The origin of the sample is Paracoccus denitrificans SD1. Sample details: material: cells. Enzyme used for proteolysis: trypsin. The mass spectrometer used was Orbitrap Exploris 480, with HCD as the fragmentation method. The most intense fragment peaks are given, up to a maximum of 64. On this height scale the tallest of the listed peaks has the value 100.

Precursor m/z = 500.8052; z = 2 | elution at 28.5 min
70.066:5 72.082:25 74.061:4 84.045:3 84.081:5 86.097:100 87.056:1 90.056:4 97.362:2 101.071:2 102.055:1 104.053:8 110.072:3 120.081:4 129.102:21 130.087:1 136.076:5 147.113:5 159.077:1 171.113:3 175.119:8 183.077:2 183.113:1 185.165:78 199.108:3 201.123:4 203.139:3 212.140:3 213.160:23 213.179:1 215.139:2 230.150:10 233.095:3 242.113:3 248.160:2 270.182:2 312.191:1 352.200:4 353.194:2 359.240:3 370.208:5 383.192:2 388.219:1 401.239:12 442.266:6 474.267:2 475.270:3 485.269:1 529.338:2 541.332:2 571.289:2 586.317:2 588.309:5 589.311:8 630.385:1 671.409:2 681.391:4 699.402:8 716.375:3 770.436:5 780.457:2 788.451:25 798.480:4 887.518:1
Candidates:
- LVGTTKPTIA - 0.99
Mods: none
Chemical formula: C45H81N11O14
Error: -0.6 ppm
Matched intensity: 69%
Bonds covered: 8 of 9
Cleavage: one end was not made by the enzyme
Fragment annotation:
70.066 5 imm(P)
72.082 25 imm(V)
74.061 4 imm(T)
84.045 3 n/a
84.081 5 imm(K-NH3)
86.097 100 imm(L/I)
87.056 1 n/a
90.056 4 y1
97.362 2 n/a
101.071 2 n/a
102.055 1 n/a
104.053 8 n/a
110.072 3 n/a
120.081 4 n/a
129.102 21 n/a
130.087 1 n/a
136.076 5 n/a
147.113 5 n/a
159.077 1 internal GT
171.113 3 internal PT-CO
175.119 8 n/a
183.077 2 n/a
183.113 1 n/a
185.165 78 a2
199.108 3 internal PT
201.123 4 n/a
203.139 3 y2
212.140 3 internal TK-H2O
213.160 23 b2
213.179 1 n/a
215.139 2 internal TI
230.150 10 internal TK
233.095 3 n/a
242.113 3 n/a
248.160 2 n/a
270.182 2 b3
312.191 1 internal PTI
352.200 4 n/a
353.194 2 n/a
359.240 3 n/a
370.208 5 n/a
383.192 2 n/a
388.219 1 internal GTTK
401.239 12 y4
442.266 6 n/a
474.267 2 n/a
475.270 3 n/a
485.269 1 n/a
529.338 2 y5
541.332 2 n/a
571.289 2 n/a
586.317 2 n/a
588.309 5 n/a
589.311 8 n/a
630.385 1 y6
671.409 2 n/a
681.391 4 n/a
699.402 8 n/a
716.375 3 n/a
770.436 5 y8-H2O
780.457 2 b8-H2O
788.451 25 y8
798.480 4 b8
887.518 1 y9